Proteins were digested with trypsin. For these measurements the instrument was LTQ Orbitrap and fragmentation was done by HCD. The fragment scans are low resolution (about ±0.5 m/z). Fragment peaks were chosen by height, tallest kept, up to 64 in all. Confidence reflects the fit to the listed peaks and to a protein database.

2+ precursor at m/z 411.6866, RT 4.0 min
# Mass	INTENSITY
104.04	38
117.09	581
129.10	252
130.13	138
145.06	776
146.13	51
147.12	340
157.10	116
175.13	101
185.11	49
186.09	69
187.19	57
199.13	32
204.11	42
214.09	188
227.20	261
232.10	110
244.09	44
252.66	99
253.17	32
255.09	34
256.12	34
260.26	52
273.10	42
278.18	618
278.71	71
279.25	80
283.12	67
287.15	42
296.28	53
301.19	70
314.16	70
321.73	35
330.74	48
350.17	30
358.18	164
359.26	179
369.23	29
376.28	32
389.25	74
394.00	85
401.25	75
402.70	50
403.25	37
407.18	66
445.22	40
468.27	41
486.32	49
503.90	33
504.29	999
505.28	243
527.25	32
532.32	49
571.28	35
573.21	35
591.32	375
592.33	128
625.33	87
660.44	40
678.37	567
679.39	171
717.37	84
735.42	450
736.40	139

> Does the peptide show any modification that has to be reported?
No, nothing to report.

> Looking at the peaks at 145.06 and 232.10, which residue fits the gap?
The gap is 87.04, which matches serine (S), residue mass 87.03.

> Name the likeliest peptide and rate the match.
SGSSPEMK
Certainty: 0.99
Alternatives: none in contention

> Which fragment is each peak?
504.29 (y4) | 145.06 (b2) | 278.18 (y2) | 117.09 (a2) | 678.37 (y6) | 735.42 (y7) | 591.32 (y5) | 147.12 (y1) | 129.10 (y1-18) | 505.28 (y4 13C) | 214.09 (b3-18) | 359.26 (y7-18^2) | 679.39 (y6 13C) | 736.40 (y7 13C) | 592.33 (y5 13C) | 232.10 (b3) | 252.66 (y4^2) | 717.37 (y7-18) | 389.25 (y3-18) | 301.19 (b4-18) | 407.18 (y3) | 260.26 (y2-18) | 486.32 (y4-18) | 204.11 (a3) | 104.04 (imm. M) | 573.21 (y5-18) | 527.25 (b6-18)

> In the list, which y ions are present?
y1, y2, y3, y4, y5, y6 and y7.

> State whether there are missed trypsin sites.
Missed sites: 0.

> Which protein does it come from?
Serine/arginine repetitive matrix protein 2 (Srrm2, Q8BTI8), residues 1554 to 1561.

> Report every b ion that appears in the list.
b2 and b3.